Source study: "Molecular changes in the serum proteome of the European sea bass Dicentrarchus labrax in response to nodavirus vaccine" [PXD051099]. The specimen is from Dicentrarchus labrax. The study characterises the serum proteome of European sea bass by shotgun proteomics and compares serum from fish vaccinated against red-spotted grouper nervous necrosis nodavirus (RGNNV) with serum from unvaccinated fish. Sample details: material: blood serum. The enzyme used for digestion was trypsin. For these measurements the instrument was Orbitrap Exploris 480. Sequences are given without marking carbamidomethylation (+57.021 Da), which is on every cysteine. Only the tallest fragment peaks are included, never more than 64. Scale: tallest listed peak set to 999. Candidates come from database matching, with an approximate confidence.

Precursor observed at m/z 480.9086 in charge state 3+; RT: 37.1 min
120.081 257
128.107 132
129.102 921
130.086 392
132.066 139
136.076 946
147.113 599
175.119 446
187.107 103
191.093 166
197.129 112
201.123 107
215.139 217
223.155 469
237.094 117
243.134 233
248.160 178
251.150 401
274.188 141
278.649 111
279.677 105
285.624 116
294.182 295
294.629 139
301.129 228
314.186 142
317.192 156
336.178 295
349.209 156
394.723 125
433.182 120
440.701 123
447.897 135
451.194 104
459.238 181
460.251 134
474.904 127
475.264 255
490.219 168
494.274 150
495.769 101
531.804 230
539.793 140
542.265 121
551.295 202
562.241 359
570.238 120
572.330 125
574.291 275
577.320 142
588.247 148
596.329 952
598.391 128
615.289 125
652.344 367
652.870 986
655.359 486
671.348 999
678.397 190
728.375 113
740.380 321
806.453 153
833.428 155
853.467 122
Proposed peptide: [Acetyl]-GHDVHLYDITTK
Conf.: 80%
Close rivals: none of these (confidence 20%)
Interpreted peaks: y1 = 147.11; y2 = 248.16; y3 = 349.21; y5 = 577.32; y6 = 740.38; y7 = 853.47; y8++ = 495.77; y11++ = 671.35; y11+++ = 447.90; b2 = 237.09; b4 = 451.19; b5 = 588.25; b5++ = 294.63; b8++ = 490.22; y1-H2O = 129.10; y1-NH3 = 130.09; b4-H2O = 433.18; b5-H2O = 570.24; b5-H2O++ = 285.62; precursor-H2O+++ = 474.90; immonium Y = 136.08